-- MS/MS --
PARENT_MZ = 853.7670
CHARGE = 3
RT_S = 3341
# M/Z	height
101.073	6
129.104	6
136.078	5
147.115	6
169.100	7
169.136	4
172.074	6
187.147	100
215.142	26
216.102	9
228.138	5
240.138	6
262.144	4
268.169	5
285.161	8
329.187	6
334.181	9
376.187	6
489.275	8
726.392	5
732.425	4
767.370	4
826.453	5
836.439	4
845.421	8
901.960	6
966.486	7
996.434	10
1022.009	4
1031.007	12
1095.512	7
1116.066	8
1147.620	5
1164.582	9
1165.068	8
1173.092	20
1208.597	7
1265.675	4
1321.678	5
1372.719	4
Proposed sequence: TINGLEEISSGHLLVNDYDLNDK
Reliability: 0.99
PTMs: none
Theoretical neutral mass: 2558.2500 Da
Intensity explained: 75%
Bonds covered: 15 of 22
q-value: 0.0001
Protein's organism: Brochothrix thermosphacta
Precursor neutral mass: 2558.279 Da
Peaks accounted for: 129.104 y1-18, 136.078 Imm-Y, 147.115 y1, 172.074 internal-NG, 187.147 a2, 215.142 b2, 228.138 internal-IN, 262.144 y2, 285.161 internal-ING, 329.187 b3, 376.187 y3, 489.275 y4, 767.370 y6, 845.421 y15^2, 901.960 y16^2, 966.486 y17^2, 996.434 y8, 1022.009 y18-18^2, 1031.007 y18^2, 1095.512 y9, 1116.066 y20^2, 1173.092 y21^2, 1208.597 y10, 1321.678 y11

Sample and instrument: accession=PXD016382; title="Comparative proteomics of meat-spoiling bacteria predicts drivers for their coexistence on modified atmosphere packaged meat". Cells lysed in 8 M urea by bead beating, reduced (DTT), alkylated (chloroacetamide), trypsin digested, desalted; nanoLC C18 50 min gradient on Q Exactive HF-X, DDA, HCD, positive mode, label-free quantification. The sample: material: bacterial cells; medium: meat simulation medium; time: exponential growth phase. The enzyme used for digestion was trypsin. Precursors were fragmented using HCD; instrument: Q Exactive HF-X.